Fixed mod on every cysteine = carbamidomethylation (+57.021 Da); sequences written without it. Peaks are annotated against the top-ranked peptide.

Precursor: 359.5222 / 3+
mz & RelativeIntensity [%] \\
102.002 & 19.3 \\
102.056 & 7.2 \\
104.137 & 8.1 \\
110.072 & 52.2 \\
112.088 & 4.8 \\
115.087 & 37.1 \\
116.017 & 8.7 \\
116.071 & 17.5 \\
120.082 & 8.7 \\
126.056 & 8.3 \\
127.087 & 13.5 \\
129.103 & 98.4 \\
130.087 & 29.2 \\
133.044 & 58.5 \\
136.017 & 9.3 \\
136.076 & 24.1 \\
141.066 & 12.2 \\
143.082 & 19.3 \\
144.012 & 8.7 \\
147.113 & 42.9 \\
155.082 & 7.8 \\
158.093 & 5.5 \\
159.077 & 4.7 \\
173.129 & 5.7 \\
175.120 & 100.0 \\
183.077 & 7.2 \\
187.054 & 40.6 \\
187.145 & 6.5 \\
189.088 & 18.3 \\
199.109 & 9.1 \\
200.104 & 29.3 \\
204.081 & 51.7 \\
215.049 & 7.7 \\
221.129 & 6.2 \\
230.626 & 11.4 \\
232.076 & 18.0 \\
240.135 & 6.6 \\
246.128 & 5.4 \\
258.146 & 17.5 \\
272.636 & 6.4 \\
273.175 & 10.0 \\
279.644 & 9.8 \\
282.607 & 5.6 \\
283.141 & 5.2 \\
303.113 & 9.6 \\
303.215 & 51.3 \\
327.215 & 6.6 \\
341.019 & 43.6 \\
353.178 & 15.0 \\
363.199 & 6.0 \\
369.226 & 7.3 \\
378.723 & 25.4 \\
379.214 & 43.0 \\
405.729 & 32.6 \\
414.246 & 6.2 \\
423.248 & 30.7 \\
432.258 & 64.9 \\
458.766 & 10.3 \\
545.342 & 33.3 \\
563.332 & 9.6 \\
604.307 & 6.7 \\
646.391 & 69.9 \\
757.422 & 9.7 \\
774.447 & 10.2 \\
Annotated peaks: y1 = 175.120 | y2 = 303.215 | y3 = 432.258 | y4 = 545.342 | y4 2+ = 273.175 | y5 = 646.391 | y6 = 774.447 | y7 2+ = 423.248 | y8 2+ = 458.766 | b2 = 232.076 | b3 = 303.113 | y1-NH3 = 158.093 | y3-H2O = 414.246 | y6-NH3 = 757.422 | y6-H2O 2+ = 378.723 | y6-NH3 2+ = 379.214 | a1 = 133.044 | a2 = 204.081 | int. AA-CO = 115.087 | int. AA = 143.082 | int. AQ = 200.104 | int. EK-H2O = 240.135 | int. EK = 258.146 | Imm-E = 102.056 | Imm-R-NH3 = 112.088
Proposed sequence: CAAQTLEKR
Match confidence: almost certain, 99%
Mods: only the fixed ones | Formula: C43H77N15O15S | Calculated monoisotopic mass: 1075.5444 Da | Bonds covered: 8 of 8 | Protein: Zinc finger CCCH domain-containing protein 11A (Zc3h11a, Q6NZF1) | Location: 618-626 | Measured neutral mass: 1075.545 Da

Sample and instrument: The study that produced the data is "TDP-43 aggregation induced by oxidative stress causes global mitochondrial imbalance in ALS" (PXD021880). The sample analysed here came from Mus musculus. The peptides come from proteins digested with trypsin. Recorded on Q Exactive HF. These are deconvoluted peaks, so an ion of higher charge, the precursor included, can appear at its 1+ m/z.